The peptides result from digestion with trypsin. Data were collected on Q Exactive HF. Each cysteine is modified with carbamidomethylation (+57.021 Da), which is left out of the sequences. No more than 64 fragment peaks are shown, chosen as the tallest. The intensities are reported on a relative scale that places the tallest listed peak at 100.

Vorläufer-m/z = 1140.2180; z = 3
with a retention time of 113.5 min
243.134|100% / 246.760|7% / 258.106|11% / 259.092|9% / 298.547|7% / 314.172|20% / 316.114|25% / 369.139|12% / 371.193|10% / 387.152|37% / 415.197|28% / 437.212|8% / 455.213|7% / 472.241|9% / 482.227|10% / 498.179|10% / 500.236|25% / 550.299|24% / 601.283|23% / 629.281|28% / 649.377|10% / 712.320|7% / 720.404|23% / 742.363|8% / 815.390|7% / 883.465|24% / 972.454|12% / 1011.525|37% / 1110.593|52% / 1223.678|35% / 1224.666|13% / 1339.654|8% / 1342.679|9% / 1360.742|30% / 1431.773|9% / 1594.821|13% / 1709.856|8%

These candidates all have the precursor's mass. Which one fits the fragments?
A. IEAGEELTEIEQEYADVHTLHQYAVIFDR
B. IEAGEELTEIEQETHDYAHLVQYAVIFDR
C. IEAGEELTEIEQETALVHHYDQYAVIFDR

Option B. Counting the matched b and y ions gives 13 for A, 17 for B and 13 for C.

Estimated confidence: 99%
What each peak is: b2+ (243.13), EQ internal (258.11), EE internal (259.09), b3+ (314.17), GEE internal (316.11), EQE-H2O internal (369.14), b4+ (371.19), EQE internal (387.15), y3+ (437.21), a5+ (472.24), b5-H2O+ (482.23), b5+ (500.24), y4+ (550.30), a6+ (601.28), b6+ (629.28), y6+ (720.40), b7+ (742.36), y7+ (883.47), b9+ (972.45), y8+ (1011.53), y9+ (1110.59), y10+ (1223.68), y11+ (1360.74), y12+ (1431.77), y14+ (1709.86)